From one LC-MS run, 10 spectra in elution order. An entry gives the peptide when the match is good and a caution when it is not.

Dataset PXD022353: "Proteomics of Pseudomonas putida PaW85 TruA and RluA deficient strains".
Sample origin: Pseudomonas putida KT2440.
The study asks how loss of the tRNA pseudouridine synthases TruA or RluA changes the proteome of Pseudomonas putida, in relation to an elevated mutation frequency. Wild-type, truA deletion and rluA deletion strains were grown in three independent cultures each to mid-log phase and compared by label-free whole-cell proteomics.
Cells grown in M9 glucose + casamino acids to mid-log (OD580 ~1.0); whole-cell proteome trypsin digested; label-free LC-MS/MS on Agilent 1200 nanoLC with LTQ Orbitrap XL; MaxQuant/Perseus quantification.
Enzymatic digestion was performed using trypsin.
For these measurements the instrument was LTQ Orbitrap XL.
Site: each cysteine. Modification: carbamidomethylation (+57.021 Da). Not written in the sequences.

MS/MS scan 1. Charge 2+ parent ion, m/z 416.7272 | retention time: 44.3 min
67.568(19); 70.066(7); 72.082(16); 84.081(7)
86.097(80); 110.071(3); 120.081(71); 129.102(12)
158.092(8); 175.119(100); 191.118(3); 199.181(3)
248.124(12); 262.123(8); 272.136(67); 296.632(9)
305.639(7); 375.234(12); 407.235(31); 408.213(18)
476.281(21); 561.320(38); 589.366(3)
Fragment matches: -
Suggested sequence: no reliable match
Observed mass: 831.440 Da

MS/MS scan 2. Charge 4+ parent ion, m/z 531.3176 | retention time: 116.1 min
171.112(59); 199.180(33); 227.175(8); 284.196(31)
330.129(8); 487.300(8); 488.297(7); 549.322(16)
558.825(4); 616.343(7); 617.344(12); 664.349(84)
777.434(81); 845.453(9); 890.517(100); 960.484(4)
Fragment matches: -
Suggested sequence: no confident match
Observed mass: 2121.241 Da

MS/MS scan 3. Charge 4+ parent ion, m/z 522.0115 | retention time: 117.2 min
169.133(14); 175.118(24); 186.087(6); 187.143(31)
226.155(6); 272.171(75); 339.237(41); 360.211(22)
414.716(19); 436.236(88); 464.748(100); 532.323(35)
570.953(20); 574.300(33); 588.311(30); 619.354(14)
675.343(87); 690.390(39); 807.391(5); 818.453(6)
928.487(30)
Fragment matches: -
Suggested sequence: no reliable match
Observed mass: 2084.017 Da

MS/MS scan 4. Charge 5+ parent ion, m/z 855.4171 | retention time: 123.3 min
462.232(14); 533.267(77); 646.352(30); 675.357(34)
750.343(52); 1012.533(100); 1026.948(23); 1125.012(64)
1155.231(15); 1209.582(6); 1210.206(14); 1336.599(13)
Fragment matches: -
Suggested sequence: unassigned
Observed mass: 4272.049 Da

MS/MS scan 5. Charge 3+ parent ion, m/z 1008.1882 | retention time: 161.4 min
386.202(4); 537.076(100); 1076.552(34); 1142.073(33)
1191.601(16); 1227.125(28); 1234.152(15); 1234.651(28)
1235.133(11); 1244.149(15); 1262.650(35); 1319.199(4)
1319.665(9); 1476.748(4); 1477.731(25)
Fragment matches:
  1076.55 y19++
  1142.07 y20++ +M
  1191.60 y21++ +V
  1227.13 y22++ +A
  1262.65 y23++ +A
  386.20 b4
Suggested sequence: LSGQLAAVMPAHVIYPQVDNQPAGFSRR
Confidence: 0.60
Other contenders: nothing close
Observed mass: 3021.543 Da

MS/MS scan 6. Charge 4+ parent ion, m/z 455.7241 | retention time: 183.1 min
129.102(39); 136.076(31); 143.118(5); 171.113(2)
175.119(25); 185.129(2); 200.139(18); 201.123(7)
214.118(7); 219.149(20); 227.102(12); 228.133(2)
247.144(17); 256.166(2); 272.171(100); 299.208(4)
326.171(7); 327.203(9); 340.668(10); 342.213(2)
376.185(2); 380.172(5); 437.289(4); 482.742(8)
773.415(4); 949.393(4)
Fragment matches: -
Suggested sequence: unassigned
Observed mass: 1818.867 Da

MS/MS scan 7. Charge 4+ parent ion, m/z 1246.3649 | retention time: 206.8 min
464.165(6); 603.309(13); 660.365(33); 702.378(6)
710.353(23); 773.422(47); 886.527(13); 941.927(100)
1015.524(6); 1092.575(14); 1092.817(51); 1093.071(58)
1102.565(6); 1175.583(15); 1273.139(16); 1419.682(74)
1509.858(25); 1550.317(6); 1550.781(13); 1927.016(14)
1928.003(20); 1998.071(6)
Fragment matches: -
Suggested sequence: unassigned
Observed mass: 4981.430 Da

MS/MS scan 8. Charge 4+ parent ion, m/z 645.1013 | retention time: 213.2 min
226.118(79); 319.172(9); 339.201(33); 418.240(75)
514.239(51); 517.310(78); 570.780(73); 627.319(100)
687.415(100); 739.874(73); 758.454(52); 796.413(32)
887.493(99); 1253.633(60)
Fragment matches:
  319.17 y3 +SGR
  418.24 y4 +V
  517.31 y5 +V
  687.42 y7 +GL
  758.45 y8 +A
  887.49 y9 +E
  514.24 b8++
  570.78 b9++ +L
  1253.63 b10 +L
  627.32 b10++
  739.87 b12++ +PQ
  796.41 b13++ +L
  226.12 internal PQ
  339.20 internal LPQ
Suggested sequence: HRYEVNNNLLPQLVEAGLVVSGR
Confidence: 0.98
Other contenders: nothing close
Formula: C113H185N35O34
Monoisotopic mass: 2576.3823 Da
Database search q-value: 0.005
Observed mass: 2576.376 Da

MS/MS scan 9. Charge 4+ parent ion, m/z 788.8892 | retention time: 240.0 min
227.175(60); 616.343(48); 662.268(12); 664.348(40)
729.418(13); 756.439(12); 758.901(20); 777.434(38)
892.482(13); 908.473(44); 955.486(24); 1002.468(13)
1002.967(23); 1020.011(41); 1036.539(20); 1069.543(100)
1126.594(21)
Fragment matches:
  664.35 y6
  777.43 y7 +I
  908.47 y8 +M
  1036.54 y9 +Q
  1126.59 y20++
  1002.47 b19++
  1002.97 b19++ M+1
Suggested sequence: SHAGVASCMFEALAKESINIQMISTSEIK
Confidence: 0.60
Other contenders: nothing close
Observed mass: 3151.528 Da

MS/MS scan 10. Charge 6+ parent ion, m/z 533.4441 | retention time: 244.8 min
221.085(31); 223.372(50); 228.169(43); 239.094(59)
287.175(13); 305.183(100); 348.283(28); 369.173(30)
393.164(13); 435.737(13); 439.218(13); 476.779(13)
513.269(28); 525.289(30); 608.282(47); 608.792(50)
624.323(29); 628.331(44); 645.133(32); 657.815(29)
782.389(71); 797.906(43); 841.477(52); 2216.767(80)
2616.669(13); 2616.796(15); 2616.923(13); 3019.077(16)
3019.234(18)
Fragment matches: -
Suggested sequence: no reliable match
Observed mass: 3194.621 Da